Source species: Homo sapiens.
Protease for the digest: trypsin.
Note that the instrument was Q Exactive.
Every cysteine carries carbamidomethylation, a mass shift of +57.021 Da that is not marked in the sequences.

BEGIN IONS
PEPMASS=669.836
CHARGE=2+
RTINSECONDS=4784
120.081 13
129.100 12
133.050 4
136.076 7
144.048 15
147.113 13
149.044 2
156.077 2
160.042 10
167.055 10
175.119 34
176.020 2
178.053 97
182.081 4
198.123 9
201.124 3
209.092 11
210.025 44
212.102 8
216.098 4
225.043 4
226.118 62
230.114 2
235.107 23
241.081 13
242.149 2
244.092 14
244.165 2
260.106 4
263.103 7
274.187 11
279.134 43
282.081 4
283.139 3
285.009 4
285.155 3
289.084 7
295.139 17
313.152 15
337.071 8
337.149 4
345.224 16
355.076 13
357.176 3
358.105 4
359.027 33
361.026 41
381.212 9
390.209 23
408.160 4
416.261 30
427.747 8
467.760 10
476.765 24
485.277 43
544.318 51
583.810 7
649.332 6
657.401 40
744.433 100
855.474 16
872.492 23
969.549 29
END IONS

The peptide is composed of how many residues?
It contains 12 residues.

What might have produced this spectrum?
[Gln->pyro-Glu]-QEEPQSLQAAVR
How sure: confident
Also possible: nothing close

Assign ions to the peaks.
175.119: y1, 198.123: PQ-CO internal, 201.124: SL internal, 216.098: QS internal, 226.118: PQ internal, 241.081: b2, 242.149: LQ internal, 274.187: y2, 295.139: PQS-H2O internal, 313.152: PQS internal, 345.224: y3, 416.261: y4, 427.747: y8-H2O²⁺, 476.765: y9-NH3²⁺, 485.277: y9²⁺, 544.318: y5, 657.401: y6, 744.433: y7, 855.474: y8-NH3, 872.492: y8, 969.549: y9

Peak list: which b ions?
b2.

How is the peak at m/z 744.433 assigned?
mz=744.433; ion=y7; description=the last 7 residues (SLQAAVR), charge 1+